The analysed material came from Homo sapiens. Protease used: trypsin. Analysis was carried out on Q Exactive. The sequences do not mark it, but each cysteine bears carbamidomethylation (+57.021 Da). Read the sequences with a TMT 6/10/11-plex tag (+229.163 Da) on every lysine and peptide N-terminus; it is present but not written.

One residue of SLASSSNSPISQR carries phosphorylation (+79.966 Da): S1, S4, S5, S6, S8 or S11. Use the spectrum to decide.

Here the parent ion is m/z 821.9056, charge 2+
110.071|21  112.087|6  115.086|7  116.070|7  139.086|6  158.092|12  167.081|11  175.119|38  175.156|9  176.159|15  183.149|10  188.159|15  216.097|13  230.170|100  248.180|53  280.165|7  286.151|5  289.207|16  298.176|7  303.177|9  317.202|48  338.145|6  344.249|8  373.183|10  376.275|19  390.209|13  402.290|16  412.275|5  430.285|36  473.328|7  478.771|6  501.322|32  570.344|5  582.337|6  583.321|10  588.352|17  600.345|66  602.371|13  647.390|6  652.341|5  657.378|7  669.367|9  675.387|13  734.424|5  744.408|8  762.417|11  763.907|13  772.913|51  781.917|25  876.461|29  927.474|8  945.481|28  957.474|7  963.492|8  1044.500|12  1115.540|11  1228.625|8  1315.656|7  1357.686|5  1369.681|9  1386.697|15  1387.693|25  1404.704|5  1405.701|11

The modification is assigned to S8: SLASSSNS[Phospho]PISQR. The signal assigned to b6 at 762.417 and b7 at 876.461 is compatible with S8 and not with S6. S8 accounts for b5 at 675.387, b6 at 762.417 and b7 at 876.461, which S5 cannot do. Ion(s) y3 at 390.209 and y5 at 600.345: match for S8, no match for S11.

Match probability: 0.99
Peak labels: immonium R-NH3 at 112.09 | y1-NH3 at 158.09 | y1 at 175.12 | internal SQ at 216.10 | cleaved tag at 230.17 | internal PIS-H2O at 280.17 | y2-NH3 at 286.15 | a1 at 289.21 | internal PIS at 298.18 | y2 at 303.18 | b1 at 317.20 | y3-NH3 at 373.18 | y3 at 390.21 | a2 at 402.29 | b2-H2O at 412.28 | b2 at 430.29 | a3 at 473.33 | b3 at 501.32 | b4-H2O at 570.34 | y5-H2O at 582.34 | y5-NH3 at 583.32 | b4 at 588.35 | y5 at 600.35 | a5 at 647.39 | b5-H2O at 657.38 | y6-H3PO4 at 669.37 | b5 at 675.39 | a6 at 734.42 | b6-H2O at 744.41 | b6 at 762.42 | parent-H3PO4^2 at 772.91 | b7 at 876.46 | b8-H3PO4 at 945.48 | y9-H3PO4 at 957.47 | y10-H3PO4 at 1044.50 | y11-H3PO4 at 1115.54 | y12-H3PO4 at 1228.63